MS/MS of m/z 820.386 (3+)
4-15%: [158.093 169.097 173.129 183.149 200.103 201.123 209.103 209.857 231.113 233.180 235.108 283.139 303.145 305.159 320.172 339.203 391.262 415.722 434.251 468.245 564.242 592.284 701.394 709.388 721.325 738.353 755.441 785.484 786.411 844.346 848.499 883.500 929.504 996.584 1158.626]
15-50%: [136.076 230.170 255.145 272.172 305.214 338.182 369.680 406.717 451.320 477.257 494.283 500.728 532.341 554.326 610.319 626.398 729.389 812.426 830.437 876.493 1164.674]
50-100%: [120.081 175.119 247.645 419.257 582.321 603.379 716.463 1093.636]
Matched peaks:
175.119 → y1
120.081 → imm F
582.321 → b2
419.257 → b1
247.645 → y3^2
830.437 → b4
136.076 → imm Y
812.426 → b4-H2O
729.389 → b3
369.680 → y5^2
494.283 → y3
500.728 → y7^2
477.257 → y3-NH3
554.326 → a2
305.214 → whole tag
701.394 → a3
158.093 → y1-NH3
929.504 → b5
305.159 → y4^2
738.353 → y5
564.242 → internal-EDYR
200.103 → internal-AQ
592.284 → y4-NH3
721.325 → y5-NH3
173.129 → internal-TV-CO
391.262 → a1
201.123 → internal-TV
320.172 → internal-YR
Top candidate: [TMTpro]-NYFTVAQSEDFDEDYRR 99%
Formula: C102[13C]7H156N26[15N]2O37
Calculated monoisotopic mass: 2458.1362 Da
Share of listed intensity explained: 55%
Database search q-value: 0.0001
Measured neutral mass: 2458.136 Da

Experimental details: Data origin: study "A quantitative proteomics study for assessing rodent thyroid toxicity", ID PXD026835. Species: Rattus norvegicus. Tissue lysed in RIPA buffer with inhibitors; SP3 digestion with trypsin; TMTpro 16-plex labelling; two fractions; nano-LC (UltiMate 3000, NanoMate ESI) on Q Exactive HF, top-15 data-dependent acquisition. Peptides were produced with trypsin as the protease. Fragment spectra were generated by HCD and measured on Q Exactive HF.